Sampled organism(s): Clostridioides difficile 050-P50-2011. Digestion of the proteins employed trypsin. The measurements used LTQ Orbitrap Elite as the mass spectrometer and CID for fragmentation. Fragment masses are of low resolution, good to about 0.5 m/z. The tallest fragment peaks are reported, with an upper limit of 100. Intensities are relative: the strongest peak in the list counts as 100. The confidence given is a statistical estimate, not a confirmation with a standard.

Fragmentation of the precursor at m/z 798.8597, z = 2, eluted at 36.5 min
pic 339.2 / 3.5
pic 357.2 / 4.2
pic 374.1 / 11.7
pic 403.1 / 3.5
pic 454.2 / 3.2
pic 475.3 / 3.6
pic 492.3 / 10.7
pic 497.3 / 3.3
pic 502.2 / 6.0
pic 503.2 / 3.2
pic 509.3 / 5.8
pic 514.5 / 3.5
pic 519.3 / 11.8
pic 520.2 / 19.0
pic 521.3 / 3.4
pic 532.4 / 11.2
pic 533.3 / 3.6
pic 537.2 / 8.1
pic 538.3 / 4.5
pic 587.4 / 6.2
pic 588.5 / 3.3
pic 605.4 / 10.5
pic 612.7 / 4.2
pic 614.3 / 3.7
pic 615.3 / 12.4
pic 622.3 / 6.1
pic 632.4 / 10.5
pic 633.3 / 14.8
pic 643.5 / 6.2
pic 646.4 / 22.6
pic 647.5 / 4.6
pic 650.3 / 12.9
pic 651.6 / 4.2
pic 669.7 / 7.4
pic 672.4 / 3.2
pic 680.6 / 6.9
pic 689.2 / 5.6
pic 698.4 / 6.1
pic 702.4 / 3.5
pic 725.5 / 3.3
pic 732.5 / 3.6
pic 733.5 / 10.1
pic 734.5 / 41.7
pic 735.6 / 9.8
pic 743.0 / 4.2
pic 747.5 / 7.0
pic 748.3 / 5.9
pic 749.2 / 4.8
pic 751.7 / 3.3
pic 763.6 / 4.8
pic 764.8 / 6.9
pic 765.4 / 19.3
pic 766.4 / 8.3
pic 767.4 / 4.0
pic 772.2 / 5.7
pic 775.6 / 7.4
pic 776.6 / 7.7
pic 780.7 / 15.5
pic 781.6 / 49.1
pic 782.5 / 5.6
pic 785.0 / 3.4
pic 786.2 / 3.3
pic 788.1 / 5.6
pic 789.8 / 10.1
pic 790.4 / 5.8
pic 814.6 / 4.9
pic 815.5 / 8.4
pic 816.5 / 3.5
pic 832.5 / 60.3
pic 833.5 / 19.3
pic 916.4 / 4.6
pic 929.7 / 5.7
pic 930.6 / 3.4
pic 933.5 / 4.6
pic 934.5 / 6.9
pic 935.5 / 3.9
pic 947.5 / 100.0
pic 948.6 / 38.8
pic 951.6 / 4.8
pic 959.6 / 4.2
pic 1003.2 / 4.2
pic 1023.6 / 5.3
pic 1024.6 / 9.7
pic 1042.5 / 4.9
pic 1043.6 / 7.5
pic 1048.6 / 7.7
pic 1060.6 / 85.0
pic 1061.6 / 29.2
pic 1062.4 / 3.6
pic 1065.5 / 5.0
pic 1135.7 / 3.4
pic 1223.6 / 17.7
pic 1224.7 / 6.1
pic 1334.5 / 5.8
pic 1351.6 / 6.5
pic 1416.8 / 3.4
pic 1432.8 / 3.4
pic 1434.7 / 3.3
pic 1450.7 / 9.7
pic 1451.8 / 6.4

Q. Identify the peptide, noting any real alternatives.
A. SDGNYLDGENGTQVK - 99%

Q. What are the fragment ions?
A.
- b4, 374.1
- y4, 475.3
- a5, 509.3
- b5-H2O, 519.3
- b5-NH3, 520.2
- b5-NH3 M+1, 521.3
- y5, 532.4
- y5 M+1, 533.3
- b5, 537.2
- a6, 622.3
- b6-H2O, 632.4
- b6-NH3, 633.3
- y6, 646.4
- y6 M+1, 647.5
- b6, 650.3
- b7, 765.4
- b7 M+1, 766.4
- prec-H2O²⁺, 789.8
- y8-NH3, 815.5
- y8-NH3 M+1, 816.5
- y8, 832.5
- y8 M+1, 833.5
- y9, 947.5
- y9 M+1, 948.6
- y10-H2O, 1042.5
- y10-NH3, 1043.6
- y10, 1060.6
- y10 M+1, 1061.6
- b10, 1065.5
- y11, 1223.6
- y11 M+1, 1224.7
- b13-NH3, 1334.5
- b13, 1351.6
- b14, 1450.7
- b14 M+1, 1451.8

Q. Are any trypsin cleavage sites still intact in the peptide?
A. There are none.

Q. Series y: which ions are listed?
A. y4, y5, y6, y8, y9, y10 and y11.

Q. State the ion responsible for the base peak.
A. Ion y9 is the peak at m/z 947.5: the last 9 residues (DGENGTQVK), charge 1+.

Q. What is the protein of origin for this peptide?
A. Calcium-binding adhesion protein (SAMEA1402366_02554, A0AB74R5D0), residues 1527 to 1541 (other genes whose proteins hold it: 5).